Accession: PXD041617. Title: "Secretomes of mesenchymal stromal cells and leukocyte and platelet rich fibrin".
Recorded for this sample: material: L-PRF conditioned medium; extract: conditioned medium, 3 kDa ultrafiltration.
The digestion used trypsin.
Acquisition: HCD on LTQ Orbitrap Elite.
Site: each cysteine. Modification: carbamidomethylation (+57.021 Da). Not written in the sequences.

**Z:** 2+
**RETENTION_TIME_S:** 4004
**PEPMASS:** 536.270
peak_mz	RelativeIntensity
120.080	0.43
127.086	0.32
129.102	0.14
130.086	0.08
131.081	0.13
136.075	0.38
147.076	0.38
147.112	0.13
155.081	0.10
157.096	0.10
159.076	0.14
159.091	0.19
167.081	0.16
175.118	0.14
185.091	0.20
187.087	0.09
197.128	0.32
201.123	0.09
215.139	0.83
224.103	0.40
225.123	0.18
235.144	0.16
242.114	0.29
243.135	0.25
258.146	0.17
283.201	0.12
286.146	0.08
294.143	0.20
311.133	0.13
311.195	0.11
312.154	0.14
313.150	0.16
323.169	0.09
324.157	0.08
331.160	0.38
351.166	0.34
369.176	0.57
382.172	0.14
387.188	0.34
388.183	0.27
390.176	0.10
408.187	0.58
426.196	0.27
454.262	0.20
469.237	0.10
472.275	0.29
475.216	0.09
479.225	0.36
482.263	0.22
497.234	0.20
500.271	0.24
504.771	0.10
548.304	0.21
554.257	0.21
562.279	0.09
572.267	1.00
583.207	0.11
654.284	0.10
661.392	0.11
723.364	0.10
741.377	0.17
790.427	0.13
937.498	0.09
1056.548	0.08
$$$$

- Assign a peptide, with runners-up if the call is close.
  ELSGLPSGPSAG
Estimated confidence: very strong

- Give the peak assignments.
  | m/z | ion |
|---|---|
| 147.076 | y2 |
| 331.160 | y4 |
| 388.183 | y5 |
| 475.216 | y6 |
| 572.267 | y7 |
| 243.135 | b2 |
| 387.188 | b4 |
| 500.271 | b5 |
| 741.377 | b8 |
| 313.150 | y4-H2O |
| 554.257 | y7-H2O |
| 225.123 | b2-H2O |
| 312.154 | b3-H2O |
| 369.176 | b4-H2O |
| 482.263 | b5-H2O |
| 723.364 | b8-H2O |
| 215.139 | a2 |
| 472.275 | a5 |
| 224.103 | int PSG-H2O |
| 242.114 | int PSG |
| 258.146 | int LSG |
| 426.196 | int PSGPS |
| 497.234 | int PSGPSA |

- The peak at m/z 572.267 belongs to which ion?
  m/z 572.267, ion y7, the last 7 residues (PSGPSAG), charge 1+.

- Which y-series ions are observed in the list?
  y2, y4, y5, y6 and y7.